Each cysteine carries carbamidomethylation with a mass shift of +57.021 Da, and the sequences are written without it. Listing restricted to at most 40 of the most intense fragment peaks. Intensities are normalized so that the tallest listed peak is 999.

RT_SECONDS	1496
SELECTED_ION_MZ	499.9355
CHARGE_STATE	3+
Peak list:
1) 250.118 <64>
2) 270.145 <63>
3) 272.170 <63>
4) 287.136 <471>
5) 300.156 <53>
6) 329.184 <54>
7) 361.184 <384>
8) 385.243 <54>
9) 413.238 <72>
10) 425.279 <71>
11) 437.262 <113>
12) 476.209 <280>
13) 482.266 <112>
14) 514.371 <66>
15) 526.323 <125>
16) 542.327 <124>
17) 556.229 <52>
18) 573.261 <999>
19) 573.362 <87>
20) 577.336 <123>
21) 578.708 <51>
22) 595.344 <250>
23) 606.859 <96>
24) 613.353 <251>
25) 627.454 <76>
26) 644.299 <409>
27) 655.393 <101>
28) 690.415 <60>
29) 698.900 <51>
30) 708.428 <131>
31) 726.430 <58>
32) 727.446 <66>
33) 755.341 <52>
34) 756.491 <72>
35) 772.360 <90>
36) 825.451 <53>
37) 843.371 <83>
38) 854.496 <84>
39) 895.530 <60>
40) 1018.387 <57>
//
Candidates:
1) TPTLLSLQAPDGER 99%
Formula: C64H108N18O23; Precursor error: +0.8 ppm; Bond coverage: 9 of 13; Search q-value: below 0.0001; Residues whose order the peaks leave open: T1-T3, G12-R14
Fragment ions: 287.136 y5(2+) | 300.156 b3 | 361.184 y3 | 385.243 a4 | 413.238 b4 | 476.209 y4 | 526.323 b5 | 556.229 y5-NH3 | 573.261 y5 | 595.344 b6-H2O | 613.353 b6 | 644.299 y6 | 708.428 b7-H2O | 726.430 b7 | 755.341 y7-NH3 | 772.360 y7 | 854.496 b8

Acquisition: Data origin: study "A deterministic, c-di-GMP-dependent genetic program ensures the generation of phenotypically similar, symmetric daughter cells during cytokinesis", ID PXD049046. Material from Myxococcus xanthus was analysed. The protein sample was treated with trypsin for digestion. How were the spectra acquired? On Orbitrap Exploris 480, using HCD.